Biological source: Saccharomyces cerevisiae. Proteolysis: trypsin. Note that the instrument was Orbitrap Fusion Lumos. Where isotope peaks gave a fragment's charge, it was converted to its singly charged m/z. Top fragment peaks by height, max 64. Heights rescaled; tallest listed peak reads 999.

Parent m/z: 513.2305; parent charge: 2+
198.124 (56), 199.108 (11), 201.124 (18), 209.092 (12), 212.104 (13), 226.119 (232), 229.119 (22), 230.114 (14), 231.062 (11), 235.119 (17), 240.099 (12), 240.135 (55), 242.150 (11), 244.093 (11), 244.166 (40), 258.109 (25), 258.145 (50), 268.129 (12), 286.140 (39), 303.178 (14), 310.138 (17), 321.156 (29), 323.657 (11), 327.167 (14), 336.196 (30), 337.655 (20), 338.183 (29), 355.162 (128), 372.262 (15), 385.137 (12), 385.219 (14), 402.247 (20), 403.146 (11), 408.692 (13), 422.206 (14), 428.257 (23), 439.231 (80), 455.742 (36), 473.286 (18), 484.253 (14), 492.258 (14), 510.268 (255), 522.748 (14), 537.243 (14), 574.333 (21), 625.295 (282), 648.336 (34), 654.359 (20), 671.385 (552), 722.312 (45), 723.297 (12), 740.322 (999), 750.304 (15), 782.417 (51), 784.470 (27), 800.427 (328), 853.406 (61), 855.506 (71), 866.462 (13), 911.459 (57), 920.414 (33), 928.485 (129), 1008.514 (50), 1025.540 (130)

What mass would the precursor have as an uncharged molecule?
Taking the proton mass 1.00728 off the m/z and then multiplying by 2 gives 1024.446 Da.

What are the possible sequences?
DGIDDATYR (confidence 99%)

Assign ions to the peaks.
201.12  int ID-CO
229.12  int ID
231.06  int DD
258.15  a3
268.13  b3-H2O
286.14  b3
321.16  y2-NH3
338.18  y2
403.15  int DDAT
422.21  y3-NH3
439.23  y3
492.26  y4-H2O
510.27  y4
625.30  y5
722.31  y6-H2O
723.30  y6-NH3
740.32  y6
853.41  y7

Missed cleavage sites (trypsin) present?
Missed sites: 0.

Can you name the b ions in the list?
b3.